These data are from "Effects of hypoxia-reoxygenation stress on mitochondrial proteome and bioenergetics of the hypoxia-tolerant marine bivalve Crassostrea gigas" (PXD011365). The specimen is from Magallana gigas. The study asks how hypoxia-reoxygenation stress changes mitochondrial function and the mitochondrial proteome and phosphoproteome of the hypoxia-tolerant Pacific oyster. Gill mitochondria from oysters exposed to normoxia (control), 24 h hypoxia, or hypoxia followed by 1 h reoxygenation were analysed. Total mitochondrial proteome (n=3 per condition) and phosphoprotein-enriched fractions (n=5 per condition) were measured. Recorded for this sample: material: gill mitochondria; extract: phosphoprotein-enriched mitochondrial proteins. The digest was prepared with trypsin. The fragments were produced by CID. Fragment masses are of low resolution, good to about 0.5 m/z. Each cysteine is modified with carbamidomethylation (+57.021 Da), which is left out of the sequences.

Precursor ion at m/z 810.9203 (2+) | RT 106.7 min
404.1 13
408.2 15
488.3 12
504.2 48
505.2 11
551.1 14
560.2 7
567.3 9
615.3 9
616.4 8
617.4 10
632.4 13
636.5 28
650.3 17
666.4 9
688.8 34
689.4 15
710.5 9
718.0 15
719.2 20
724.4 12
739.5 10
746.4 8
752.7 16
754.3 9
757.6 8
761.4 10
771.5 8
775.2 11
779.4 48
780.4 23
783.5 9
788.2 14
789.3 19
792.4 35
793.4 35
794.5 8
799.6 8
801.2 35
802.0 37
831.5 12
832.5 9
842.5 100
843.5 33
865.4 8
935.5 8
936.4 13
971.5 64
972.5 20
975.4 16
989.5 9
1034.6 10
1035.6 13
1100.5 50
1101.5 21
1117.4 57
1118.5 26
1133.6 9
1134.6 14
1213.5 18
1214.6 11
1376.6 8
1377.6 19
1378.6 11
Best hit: LMYLEEPLQPYPK
Estimated probability: 0.99
Other contenders: nothing close
Chemical formula: C77H117N15O21S
Error: -0.5 ppm
Explained intensity: 56%
Bonds covered: 9 of 12
Fragment ions: y4 = 504.2 | y5 = 632.4 | y7 = 842.5 | y8 = 971.5 | y9 = 1100.5 | y10 = 1213.5 | y11 = 1376.6 | y11^2 = 688.8 | y12^2 = 754.3 | b3 = 408.2 | b5 = 650.3 | b6 = 779.4 | b8 = 989.5 | b9 = 1117.4 | b11 = 1377.6 | precursor-18^2 = 802.0 | y4 iso1 = 505.2 | b6 iso1 = 780.4 | y7 iso1 = 843.5 | y8 iso1 = 972.5 | y9 iso1 = 1101.5 | b9 iso1 = 1118.5 | b11 iso1 = 1378.6